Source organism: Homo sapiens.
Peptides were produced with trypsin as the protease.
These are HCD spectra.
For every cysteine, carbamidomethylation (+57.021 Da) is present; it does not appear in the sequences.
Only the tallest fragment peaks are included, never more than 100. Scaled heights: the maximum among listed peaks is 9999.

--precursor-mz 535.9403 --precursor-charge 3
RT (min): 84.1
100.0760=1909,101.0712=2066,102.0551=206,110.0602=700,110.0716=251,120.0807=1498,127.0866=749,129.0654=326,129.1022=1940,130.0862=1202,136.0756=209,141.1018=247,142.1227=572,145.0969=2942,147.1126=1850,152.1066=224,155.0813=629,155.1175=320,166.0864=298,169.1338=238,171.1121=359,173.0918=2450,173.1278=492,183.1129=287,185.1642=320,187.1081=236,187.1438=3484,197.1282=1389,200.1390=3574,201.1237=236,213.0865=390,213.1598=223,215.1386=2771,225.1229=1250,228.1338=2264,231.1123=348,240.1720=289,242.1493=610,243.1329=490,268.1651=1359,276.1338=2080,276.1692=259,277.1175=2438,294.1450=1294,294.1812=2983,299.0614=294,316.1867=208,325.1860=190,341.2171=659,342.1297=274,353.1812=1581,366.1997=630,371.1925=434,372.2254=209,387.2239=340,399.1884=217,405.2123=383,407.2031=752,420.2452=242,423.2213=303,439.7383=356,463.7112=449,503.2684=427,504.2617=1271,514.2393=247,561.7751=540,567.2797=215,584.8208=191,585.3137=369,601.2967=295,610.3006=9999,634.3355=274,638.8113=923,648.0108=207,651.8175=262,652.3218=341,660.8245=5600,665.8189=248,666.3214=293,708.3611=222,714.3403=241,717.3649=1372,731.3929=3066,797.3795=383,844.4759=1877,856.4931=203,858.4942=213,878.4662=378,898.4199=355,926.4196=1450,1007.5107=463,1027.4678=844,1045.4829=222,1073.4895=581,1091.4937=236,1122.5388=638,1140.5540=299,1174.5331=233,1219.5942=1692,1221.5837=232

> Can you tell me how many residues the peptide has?
A total of 14 residues.

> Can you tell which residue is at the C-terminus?
Residue: lysine (K).

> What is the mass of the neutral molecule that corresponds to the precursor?
Multiplying (m/z − 1.00728) by 3 gives a neutral mass of 1604.799 Da.

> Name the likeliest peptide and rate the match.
{"ATITPDEARVEEFK": "99%"}

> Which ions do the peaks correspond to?
102.0551	imm. E
120.0807	imm. F
129.1022	y1-H2O
130.0862	y1-NH3
145.0969	a2
147.1126	y1
155.0813	b2-H2O
173.0918	b2
187.1438	int. TI-CO
197.1282	int. TI-H2O
213.0865	int. PD
215.1386	int. TI
268.1651	b3-H2O
276.1692	y2-H2O
277.1175	int. EF
294.1812	y2
316.1867	int. TIT
342.1297	int. PDE
387.2239	b4
405.2123	y3-H2O
423.2213	y3
439.7383	y7++
504.2617	y8++
561.7751	y9++
601.2967	y10-H2O++
610.3006	y10++
651.8175	y11-H2O++
652.3218	y11-H2O++ iso1
660.8245	y11++
708.3611	y12-H2O++
717.3649	y12++
878.4662	y7
1007.5107	y8
1122.5388	y9
1219.5942	y10